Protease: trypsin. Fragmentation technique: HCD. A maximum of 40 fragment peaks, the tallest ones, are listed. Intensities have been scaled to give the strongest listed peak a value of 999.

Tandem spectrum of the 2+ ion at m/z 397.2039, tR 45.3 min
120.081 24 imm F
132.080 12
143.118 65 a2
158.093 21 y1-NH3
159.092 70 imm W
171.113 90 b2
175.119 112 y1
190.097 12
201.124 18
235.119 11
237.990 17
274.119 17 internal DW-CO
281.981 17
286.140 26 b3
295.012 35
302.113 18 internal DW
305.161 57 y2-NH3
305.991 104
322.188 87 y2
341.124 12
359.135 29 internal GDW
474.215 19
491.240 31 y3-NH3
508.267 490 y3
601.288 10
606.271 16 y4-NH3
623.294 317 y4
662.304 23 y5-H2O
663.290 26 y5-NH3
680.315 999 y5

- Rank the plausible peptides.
  LGDWFR
Match probability: 0.98
Next best: none in contention